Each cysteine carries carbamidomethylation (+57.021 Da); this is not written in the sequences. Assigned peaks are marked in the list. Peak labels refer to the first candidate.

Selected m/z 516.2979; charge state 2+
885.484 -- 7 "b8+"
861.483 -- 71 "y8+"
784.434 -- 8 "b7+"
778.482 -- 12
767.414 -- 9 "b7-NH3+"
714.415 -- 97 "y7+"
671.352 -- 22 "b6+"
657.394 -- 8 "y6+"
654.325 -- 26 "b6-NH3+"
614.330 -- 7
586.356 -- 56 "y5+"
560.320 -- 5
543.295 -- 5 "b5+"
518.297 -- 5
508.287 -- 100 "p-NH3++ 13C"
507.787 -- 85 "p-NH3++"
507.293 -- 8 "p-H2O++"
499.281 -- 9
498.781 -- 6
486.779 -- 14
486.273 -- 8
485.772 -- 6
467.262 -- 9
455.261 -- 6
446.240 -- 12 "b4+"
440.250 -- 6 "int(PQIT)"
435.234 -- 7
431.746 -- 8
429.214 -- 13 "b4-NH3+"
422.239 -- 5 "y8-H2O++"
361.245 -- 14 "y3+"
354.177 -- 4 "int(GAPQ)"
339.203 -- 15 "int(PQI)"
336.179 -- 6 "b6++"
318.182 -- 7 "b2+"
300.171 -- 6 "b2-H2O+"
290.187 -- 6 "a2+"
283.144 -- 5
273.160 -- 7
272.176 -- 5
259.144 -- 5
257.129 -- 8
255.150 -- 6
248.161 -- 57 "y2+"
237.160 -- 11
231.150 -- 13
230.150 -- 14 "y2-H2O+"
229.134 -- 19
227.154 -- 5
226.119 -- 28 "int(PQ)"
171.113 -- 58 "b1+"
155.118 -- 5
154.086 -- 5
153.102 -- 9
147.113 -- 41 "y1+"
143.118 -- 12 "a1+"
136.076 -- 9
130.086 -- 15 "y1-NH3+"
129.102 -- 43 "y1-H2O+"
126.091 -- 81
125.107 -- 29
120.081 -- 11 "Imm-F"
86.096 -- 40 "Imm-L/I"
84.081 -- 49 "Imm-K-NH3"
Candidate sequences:
1. [Acetyl]-KFGAPQITK (90%)
PTMs: acetylation on the N-terminus
Chemical formula: C48H78N12O13
Theoretical neutral mass: 1030.5811 Da
Mass error: +0.1 ppm
Residues whose order the peaks leave open: none

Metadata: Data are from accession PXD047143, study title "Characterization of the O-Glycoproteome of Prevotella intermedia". The specimen is from Prevotella intermedia ATCC 25611 = DSM 20706. The sample: strain: ATCC 25611. Proteins were digested with trypsin. The data come from Orbitrap Fusion Lumos.